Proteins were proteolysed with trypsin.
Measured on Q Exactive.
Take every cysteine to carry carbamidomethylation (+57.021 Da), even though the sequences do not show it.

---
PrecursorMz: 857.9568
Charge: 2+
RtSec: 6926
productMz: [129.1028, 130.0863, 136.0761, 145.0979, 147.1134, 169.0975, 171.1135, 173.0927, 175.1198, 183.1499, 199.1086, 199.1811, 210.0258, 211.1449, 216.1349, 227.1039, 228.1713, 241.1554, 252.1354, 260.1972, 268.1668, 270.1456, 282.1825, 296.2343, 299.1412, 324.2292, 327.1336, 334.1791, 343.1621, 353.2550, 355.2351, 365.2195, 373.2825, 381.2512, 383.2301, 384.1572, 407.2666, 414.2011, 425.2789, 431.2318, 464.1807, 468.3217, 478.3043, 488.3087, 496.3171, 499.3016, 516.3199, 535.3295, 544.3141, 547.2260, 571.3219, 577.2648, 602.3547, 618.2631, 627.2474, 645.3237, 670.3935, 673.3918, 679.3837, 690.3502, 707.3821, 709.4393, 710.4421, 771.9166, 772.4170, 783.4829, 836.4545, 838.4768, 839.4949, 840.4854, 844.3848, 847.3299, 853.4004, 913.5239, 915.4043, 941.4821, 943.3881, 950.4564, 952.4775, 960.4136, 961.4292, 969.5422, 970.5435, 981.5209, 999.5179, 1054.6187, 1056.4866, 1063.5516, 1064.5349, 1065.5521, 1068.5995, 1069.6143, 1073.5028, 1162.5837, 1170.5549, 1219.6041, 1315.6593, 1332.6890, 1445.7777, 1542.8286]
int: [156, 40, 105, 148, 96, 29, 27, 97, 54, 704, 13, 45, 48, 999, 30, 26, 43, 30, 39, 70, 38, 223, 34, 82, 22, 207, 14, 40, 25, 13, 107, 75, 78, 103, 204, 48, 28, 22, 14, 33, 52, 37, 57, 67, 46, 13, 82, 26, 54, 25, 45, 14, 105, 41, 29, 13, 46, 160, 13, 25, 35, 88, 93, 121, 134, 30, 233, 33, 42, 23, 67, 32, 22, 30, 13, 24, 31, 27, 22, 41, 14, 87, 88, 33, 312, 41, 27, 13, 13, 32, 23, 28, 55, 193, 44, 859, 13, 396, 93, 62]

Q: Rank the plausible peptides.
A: TAPLIGYYYANDLLK (confident, 99%)

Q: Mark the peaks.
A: y1 147.1134 | y2 260.1972 | y3 373.2825 | y4 488.3087 | y5 602.3547 | y6 673.3918 | y7 836.4545 | y8 999.5179 | y9 1162.5837 | y10 1219.6041 | y11 1332.6890 | y12 1445.7777 | y13 1542.8286 | y13^2+ 771.9166 | b2 173.0927 | b3 270.1456 | b4 383.2301 | b5 496.3171 | y1-H2O 129.1028 | y1-NH3 130.0863 | y11-NH3 1315.6593 | b3-H2O 252.1354 | b4-H2O 365.2195 | b5-H2O 478.3043 | b6-H2O 535.3295 | a2 145.0979 | a4 355.2351 | a5 468.3217 | int AP 169.0975 | int IG 171.1135 | int PL-CO 183.1499 | int PL 211.1449 | int APL 282.1825 | int YY-CO 299.1412 | int PLI 324.2292 | int YY 327.1336 | int IGY 334.1791 | int NDL 343.1621 | int PLIG 381.2512 | int GYY 384.1572 | int ANDL 414.2011 | int YAND 464.1807 | int PLIGY 544.3141 | int PLIGYY 707.3821 | immonium Y 136.0761 | y13^2+ 13C 772.4170
Looks chimeric with: LSSPDDHVVLPEIISKEPLGPAVR [z=3] - y1 175.1198 | y5 499.3016 | y7 709.4393 | y8 838.4768 | b9 950.4564 | b10 1063.5516